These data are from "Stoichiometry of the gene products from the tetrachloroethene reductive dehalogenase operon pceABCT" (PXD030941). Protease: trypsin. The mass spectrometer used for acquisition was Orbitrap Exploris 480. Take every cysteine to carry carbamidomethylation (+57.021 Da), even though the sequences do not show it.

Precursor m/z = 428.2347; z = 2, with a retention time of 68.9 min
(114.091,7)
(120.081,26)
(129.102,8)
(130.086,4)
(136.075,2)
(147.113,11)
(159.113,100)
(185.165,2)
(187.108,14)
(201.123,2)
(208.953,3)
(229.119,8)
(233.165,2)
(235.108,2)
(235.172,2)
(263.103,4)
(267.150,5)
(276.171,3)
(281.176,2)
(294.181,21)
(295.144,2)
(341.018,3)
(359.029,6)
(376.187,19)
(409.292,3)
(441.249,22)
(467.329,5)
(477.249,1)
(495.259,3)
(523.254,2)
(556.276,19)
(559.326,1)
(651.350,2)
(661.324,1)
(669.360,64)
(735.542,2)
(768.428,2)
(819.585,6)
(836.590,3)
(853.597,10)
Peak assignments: Imm-F 120.081, y1-H2O 129.102, y1-NH3 130.086, y1 147.113, a2 159.113, b2 187.108, LD-CO internal 201.123, LD internal 229.119, DF-CO internal 235.108, DF internal 263.103, FF-CO internal 267.150, y2-H2O 276.171, y2 294.181, FF internal 295.144, LDF internal 376.187, y3 441.249, LDFF internal 523.254, y4 556.276, y5-H2O 651.350, y5 669.360, y6 768.428
Likeliest peptide: SVLDFFK (very strong, 99%)
Modifications: none
Molecular formula: C42H62N8O11
Monoisotopic mass: 854.4538 Da
Precursor mass error: +1.2 ppm
Matched intensity: 84%
Backbone bonds with an ion: 6 of 6
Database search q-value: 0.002
Observed mass: 854.455 Da
Residues the ladder does not order: none